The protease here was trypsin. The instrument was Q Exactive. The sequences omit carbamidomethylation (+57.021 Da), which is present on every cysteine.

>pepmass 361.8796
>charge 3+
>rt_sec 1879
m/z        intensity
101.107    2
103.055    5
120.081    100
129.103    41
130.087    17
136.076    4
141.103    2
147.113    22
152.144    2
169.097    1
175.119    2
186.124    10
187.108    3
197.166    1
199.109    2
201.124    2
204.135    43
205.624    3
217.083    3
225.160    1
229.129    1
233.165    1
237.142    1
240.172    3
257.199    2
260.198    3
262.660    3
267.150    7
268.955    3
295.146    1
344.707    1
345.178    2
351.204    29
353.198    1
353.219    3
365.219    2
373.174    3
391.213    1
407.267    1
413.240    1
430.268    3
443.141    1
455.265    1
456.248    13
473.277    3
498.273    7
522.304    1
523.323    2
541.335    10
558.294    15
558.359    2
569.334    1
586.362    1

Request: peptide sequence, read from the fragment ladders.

Neutral mass 1082.617 Da (precursor m/z 361.8796, 3+).

Series: y; read from: C-terminus; start: water plus a proton (19.018):
y1 147.113: +128.095 = K
y2 204.135: +57.022 = G
y3 351.204: +147.069 = F
y4 498.273: +147.069 = F
Taking the last y ion from MH+ leaves 585.35 = unidentified residues

The b series goes from the N-terminus, and its starting value is a proton (1.007):
b2 257.199: +256.192 = a mass that would fit K + K
b4 473.277: +216.078 = a gap (could be D + T, or E + S, in either order)
b5 586.362: +113.085 = L/I

From these steps alone: {256.192}{216.078}LFFGK. L = Leu or Ile.

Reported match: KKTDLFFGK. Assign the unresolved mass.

256.192 = KK (calculated 256.190)
216.078 = TD (calculated 216.075)
Peptide mass: 1082.612 Da (calculated).

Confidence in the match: firm
Interpreted peaks: imm F (120.081), y2 (204.135), b2++ (129.103), y3 (351.204), y1 (147.113), y1-NH3 (130.087), b4-NH3 (456.248), y2-H2O (186.124), internal FF-CO (267.150), y4 (498.273), b4 (473.277), y2-NH3 (187.108), internal TD (217.083), b2-NH3 (240.172), b2 (257.199), a1 (101.107), a5 (558.359), internal KTD (345.178), b4-H2O (455.265), b4++ (237.142), b5 (586.362), b5-NH3 (569.334), internal FF (295.146)